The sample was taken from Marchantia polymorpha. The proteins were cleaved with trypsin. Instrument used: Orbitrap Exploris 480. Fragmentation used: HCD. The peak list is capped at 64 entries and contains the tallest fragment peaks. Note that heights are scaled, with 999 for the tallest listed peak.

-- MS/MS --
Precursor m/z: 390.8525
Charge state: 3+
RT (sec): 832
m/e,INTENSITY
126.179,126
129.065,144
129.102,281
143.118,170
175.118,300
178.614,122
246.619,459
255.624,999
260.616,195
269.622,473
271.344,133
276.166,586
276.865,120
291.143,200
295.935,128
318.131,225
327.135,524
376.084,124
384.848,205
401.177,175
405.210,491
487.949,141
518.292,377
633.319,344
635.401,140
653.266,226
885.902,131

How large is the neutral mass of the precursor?
Multiplying (m/z − 1.00728) by 3 gives a neutral mass of 1169.536 Da.

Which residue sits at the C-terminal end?
Residue: arginine (R).

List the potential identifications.
  ERDHDLETR	0.99

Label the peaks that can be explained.
  175.118 y1
  276.166 y2
  405.210 y3
  518.292 y4
  633.319 y5
  401.177 b3
  269.622 b4 2+
  653.266 b5
  327.135 b5 2+
  260.616 b4-H2O 2+
  318.131 b5-H2O 2+
  384.848 p-H2O 3+

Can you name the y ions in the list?
y1, y2, y3, y4 and y5.

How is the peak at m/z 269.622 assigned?
m/z 269.622 is assigned as b4 2+, that is, the first 4 residues (ERDH), charge 2+.

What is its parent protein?
SART-1 family protein DOT2 (AXG93_4776s1070, A0A176VUA6), residues 260 to 268.